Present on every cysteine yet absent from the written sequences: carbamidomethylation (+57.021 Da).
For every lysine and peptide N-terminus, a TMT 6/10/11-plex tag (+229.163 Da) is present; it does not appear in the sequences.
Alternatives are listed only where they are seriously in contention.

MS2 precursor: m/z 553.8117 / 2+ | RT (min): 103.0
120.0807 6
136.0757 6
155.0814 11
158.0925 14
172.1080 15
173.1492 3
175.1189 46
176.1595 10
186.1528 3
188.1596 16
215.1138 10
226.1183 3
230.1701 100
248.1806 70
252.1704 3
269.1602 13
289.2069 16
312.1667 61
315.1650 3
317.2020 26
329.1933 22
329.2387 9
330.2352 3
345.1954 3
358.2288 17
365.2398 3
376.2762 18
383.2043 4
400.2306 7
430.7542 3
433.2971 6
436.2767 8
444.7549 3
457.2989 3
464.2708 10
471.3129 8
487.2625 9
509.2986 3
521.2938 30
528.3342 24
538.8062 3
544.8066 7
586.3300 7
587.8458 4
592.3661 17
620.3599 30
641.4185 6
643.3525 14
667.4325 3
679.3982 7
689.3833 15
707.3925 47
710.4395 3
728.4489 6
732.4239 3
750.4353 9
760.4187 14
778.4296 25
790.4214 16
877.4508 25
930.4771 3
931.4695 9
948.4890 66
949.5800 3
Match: SFGVSAPGR (99%)
Modified residues: only the fixed ones
Error: +0.5 ppm
Backbone bonds with an ion: 7 of 8
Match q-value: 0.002
From protein: Protein AHNAK2 (AHNAK2, Q8IVF2)
Observed mass: 1105.609 Da
Order not fixed by the main ion series: P7-G8
Peak identities: 230.1701 tag ion | 312.1667 y3-NH3 | 707.3925 b5 | 175.1189 y1 | 620.3599 b4 | 521.2938 b3 | 317.2020 b1 | 778.4296 b6 | 329.1933 y3 | 592.3661 a4 | 289.2069 a1 | 790.4214 y8 | 689.3833 b5-H2O | 760.4187 b6-H2O | 158.0925 y1-NH3 | 643.3525 y7 | 155.0814 PG internal | 215.1138 y2-NH3 | 464.2708 b2 | 750.4353 a6 | 487.2625 y5 | 436.2767 a2 | 400.2306 y4 | 544.8066 precursor-H2O(2+) | 586.3300 y6 | 679.3982 a5 | 120.0807 imm F | 383.2043 y4-NH3 | 226.1183 APG internal | 315.1650 GVSA internal

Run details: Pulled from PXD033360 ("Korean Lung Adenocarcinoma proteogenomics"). The sample derives from Homo sapiens. Recorded for this sample: material: lung tissue; clinical group: never-smoker lung adenocarcinoma without EGFR or ALK alteration; extract: tryptic peptides, high-pH reversed-phase fraction, global proteome; fraction: 3. enzyme=trypsin. The instrument was Q Exactive, and the fragmentation method was HCD.